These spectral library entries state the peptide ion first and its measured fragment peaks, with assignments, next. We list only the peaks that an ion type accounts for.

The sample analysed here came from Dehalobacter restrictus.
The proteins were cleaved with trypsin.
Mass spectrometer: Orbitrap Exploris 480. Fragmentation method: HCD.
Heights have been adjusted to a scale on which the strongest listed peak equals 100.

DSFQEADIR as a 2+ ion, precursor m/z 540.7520
112.087 → 4 = R-17 immonium
120.081 → 100 = F immonium
158.092 → 3 = y1-17
175.071 → 15 = a2
175.119 → 28 = y1
203.066 → 9 = b2
276.135 → 11 = internal FQ
288.203 → 77 = y2
332.124 → 11 = b3-18
357.183 → 5 = y6-18^2
403.230 → 6 = y3
474.267 → 16 = y4
585.298 → 4 = y5-18
603.310 → 41 = y5
713.357 → 7 = y6-18
714.342 → 23 = y6-17
731.368 → 36 = y6
878.436 → 11 = y7
Probability correct: 99%

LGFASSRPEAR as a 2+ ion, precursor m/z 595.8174
112.087 → 8 = R-17 immonium
120.081 → 67 = F immonium
143.118 → 8 = a2
158.092 → 6 = y1-17
171.113 → 9 = b2
175.119 → 45 = y1
229.130 → 5 = y2-17
246.156 → 100 = y2
318.181 → 17 = b3
472.251 → 27 = y4
510.764 → 7 = y9^2
539.275 → 13 = y10^2
586.813 → 33 = precursor-18^2
698.358 → 14 = y6-17
719.384 → 13 = b7
785.390 → 41 = y7-17
802.415 → 5 = y7
856.426 → 32 = y8-17
917.484 → 17 = a9
945.478 → 74 = b9
988.517 → 6 = a10
1003.497 → 7 = y9-17
1016.516 → 12 = b10
1060.517 → 27 = y10-17
Probability correct: 99%

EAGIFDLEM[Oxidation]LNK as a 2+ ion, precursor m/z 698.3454
120.081 → 68 = F immonium
129.102 → 66 = y1-18
130.086 → 20 = y1-17
147.113 → 70 = y1
173.092 → 48 = a2
183.077 → 73 = b2-18
201.087 → 23 = b2
240.098 → 17 = b3-18
258.109 → 73 = b3
261.157 → 31 = y2
353.182 → 28 = b4-18
357.214 → 16 = y3-17
374.240 → 18 = y3
457.278 → 16 = y4-64
521.275 → 23 = y4
650.319 → 25 = y5
763.403 → 35 = y6
814.431 → 41 = y7-64
878.428 → 56 = y7
961.498 → 84 = y8-64
1025.497 → 100 = y8
1131.603 → 17 = y10-64
1195.602 → 13 = y10
Probability correct: 99%

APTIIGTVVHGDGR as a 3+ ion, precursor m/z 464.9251
110.071 → 30 = H immonium
141.102 → 58 = a2
143.118 → 10 = internal IG-28
169.097 → 40 = b2
171.113 → 32 = internal IG
175.119 → 12 = y1
181.097 → 18 = internal PT-18
187.144 → 71 = internal TI-28
197.128 → 9 = internal TI-18
199.108 → 25 = internal PT
199.181 → 25 = internal II-28
215.139 → 35 = internal TI
227.176 → 6 = internal II
232.141 → 69 = y2
240.134 → 13 = internal GTV-18
252.134 → 15 = b3-18
254.150 → 11 = internal IGT-18
258.146 → 8 = internal GTV
270.145 → 26 = b3
271.128 → 39 = y5^2
272.161 → 13 = internal IGT
294.181 → 14 = internal PTI-18
312.192 → 11 = internal PTI
320.661 → 20 = y6^2
370.196 → 10 = y7^2
404.189 → 51 = y4
411.715 → 6 = y8-18^2
420.720 → 13 = y8^2
440.224 → 11 = y9-18^2
441.245 → 9 = y13^3
449.230 → 53 = y9^2
496.767 → 14 = y10-18^2
505.772 → 67 = y10^2
524.222 → 5 = y5-17
541.247 → 100 = y5
562.315 → 14 = y11^2
612.838 → 9 = y12^2
640.315 → 73 = y6
739.384 → 25 = y7
840.433 → 17 = y8
879.441 → 8 = y9-18
897.453 → 86 = y9
1010.537 → 44 = y10
Probability correct: 99%

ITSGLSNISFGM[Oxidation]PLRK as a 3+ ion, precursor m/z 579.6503
120.081 → 21 = F immonium
147.113 → 10 = y1
187.144 → 97 = a2
197.128 → 20 = b2-18
200.139 → 14 = y3-17^2
202.082 → 22 = internal SN
215.139 → 46 = b2
228.098 → 13 = internal TSG-18
228.134 → 16 = internal NI
246.109 → 10 = internal TSG
258.145 → 17 = internal SGL
303.214 → 9 = y2
315.166 → 14 = internal LSN
345.178 → 9 = internal SGLS
372.188 → 8 = internal GLSN
476.254 → 11 = y8^2
513.350 → 52 = y4
589.821 → 10 = y10^2
601.338 → 12 = y11-64^2
633.335 → 24 = y11^2
653.409 → 29 = y6-64
673.352 → 10 = b7
717.406 → 37 = y6
729.905 → 20 = y14-64^2
761.903 → 24 = y14^2
762.406 → 25 = y14^2 M+1
780.431 → 11 = y15-64^2
780.932 → 12 = y15-64^2 M+1
800.476 → 35 = y7-64
803.432 → 10 = y15-18^2
812.424 → 14 = y15^2
864.476 → 32 = y7
887.508 → 85 = y8-64
951.507 → 100 = y8
1000.596 → 20 = y9-64
1064.593 → 20 = y9
1114.638 → 14 = y10-64
1178.634 → 14 = y10
1201.668 → 22 = y11-64
1265.665 → 17 = y11
Probability correct: 99%